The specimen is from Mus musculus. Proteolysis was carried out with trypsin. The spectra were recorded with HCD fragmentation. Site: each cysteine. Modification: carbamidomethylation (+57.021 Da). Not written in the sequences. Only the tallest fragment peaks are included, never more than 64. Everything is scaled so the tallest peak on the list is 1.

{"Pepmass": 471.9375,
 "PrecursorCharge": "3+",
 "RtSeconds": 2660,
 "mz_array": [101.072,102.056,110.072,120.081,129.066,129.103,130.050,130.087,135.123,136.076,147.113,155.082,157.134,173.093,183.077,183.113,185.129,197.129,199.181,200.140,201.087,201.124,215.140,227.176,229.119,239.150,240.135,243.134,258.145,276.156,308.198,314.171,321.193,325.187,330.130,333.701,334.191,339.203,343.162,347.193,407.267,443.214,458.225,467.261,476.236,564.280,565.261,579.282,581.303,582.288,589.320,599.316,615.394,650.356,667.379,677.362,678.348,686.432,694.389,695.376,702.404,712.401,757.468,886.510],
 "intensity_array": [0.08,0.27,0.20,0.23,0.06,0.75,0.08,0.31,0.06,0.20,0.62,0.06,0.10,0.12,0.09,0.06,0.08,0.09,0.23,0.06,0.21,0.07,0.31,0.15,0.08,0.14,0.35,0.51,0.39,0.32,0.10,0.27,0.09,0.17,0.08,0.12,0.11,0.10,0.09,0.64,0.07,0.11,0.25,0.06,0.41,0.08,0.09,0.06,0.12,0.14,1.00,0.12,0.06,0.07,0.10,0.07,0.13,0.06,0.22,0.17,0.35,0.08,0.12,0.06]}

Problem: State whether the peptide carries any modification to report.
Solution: No.

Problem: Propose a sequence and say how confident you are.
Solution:
1. QKVENLLLEAEK, 99%

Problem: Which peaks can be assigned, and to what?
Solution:
a1+: 101.072
imm E: 102.056
y1-H2O+: 129.103
y1-NH3+: 130.087
y1+: 147.113
internal EA-CO: 173.093
internal EA-H2O: 183.077
internal LL-CO: 199.181
internal EA: 201.087
internal VE-CO: 201.124
internal LE-CO: 215.140
internal LL: 227.176
internal VE: 229.119
b2-H2O+: 239.150
b2-NH3+: 240.135
internal LE: 243.134
y2-H2O+: 258.145
y2+: 276.156
internal LEA: 314.171
internal EAE: 330.130
b3-NH3+: 339.203
internal VEN: 343.162
y3+: 347.193
internal LEAE: 443.214
y4-H2O+: 458.225
b4-H2O+: 467.261
y4+: 476.236
b5-H2O+: 581.303
b5-NH3+: 582.288
y5+: 589.320
b5+: 599.316
b6-H2O+: 694.389
b6-NH3+: 695.376
y6+: 702.404
b6+: 712.401

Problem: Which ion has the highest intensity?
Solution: m/z 589.320 represents y5+, namely the last 5 residues (LEAEK), charge 1+.

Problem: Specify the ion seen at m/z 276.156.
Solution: You are looking at y2+ at m/z 276.156, which corresponds to the last 2 residues (EK), charge 1+.

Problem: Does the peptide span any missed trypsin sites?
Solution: The enzyme failed to cut after K2, giving a count of 1.

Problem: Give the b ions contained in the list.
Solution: b5 and b6.